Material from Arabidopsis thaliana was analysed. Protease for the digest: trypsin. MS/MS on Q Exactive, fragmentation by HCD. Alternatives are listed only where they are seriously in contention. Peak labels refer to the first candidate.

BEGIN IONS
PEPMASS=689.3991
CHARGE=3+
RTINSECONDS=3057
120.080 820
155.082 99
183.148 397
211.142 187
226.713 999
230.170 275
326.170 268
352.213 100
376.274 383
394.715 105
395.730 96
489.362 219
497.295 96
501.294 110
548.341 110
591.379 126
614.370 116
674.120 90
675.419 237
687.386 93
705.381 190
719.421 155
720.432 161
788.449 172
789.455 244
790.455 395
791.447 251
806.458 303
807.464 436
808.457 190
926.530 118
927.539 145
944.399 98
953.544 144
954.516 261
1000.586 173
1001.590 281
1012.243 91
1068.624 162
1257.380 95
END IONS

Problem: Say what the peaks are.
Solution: 120.080 is imm(F), 790.455 is y5, 376.274 is y1, 806.458 is b5, 230.170 is whole tag, 326.170 is int. PLD, 791.447 is y5 iso1, 789.455 is b5-NH3, 675.419 is y4, 489.362 is y2, 1000.586 is y7, 788.449 is b5-H2O, 719.421 is b4, 953.544 is b6, 591.379 is b3, 548.341 is y8-H2O++, 395.730 is y5++

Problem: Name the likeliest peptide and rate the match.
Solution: [TMT6plex]-LFTQSFLPLDGEIK[TMT6plex]
Confidence: 99%